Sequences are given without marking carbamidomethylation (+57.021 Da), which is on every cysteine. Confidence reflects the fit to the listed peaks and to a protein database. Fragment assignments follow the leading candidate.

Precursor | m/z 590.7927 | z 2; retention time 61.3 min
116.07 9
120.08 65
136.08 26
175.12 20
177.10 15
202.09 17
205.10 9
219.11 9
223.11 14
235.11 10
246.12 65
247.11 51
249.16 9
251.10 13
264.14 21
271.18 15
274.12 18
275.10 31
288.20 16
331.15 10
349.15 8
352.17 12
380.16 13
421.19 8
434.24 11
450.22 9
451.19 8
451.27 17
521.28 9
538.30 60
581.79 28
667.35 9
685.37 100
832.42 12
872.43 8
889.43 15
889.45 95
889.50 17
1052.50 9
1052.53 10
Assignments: 175.12 = y1 +R, 288.20 = y2 +L, 451.27 = y3 +Y, 538.30 = y4 +S, 685.37 = y5 +F, 889.45 = y7 +GF, 1052.53 = y8 +Y, 349.15 = b3 +QYG, 271.18 = y2-17, 434.24 = y3-17, 667.35 = y5-18, 872.43 = y7-17, 274.12 = b2-18, 275.10 = b2-17, 331.15 = b3-18, 264.14 = a2, 581.79 = parent-18^2, 177.10 = GF-28 internal, 205.10 = GF internal, 223.11 = SY-28 internal, 235.11 = FS internal, 251.10 = SY internal, 120.08 = Imm-F, 136.08 = Imm-Y
Top hit: QYGFFSYLR
Probability: 0.99
Mods: none; Error: -0.4 ppm; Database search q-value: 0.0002; Source protein: Structural maintenance of chromosomes protein 5 (Smc5, Q8CG46); Residues: 559-567; Taxon: Mus musculus; Observed mass: 1179.571 Da

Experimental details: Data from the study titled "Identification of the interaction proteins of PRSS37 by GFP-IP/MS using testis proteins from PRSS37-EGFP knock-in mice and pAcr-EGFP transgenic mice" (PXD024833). Taxonomy: Mus musculus. Sample conditions: material: testis; genotype: PRSS37-EGFP knock-in heterozygous; extract: anti-GFP immunoprecipitation. The protease used was trypsin. Data were collected on TripleTOF 5600.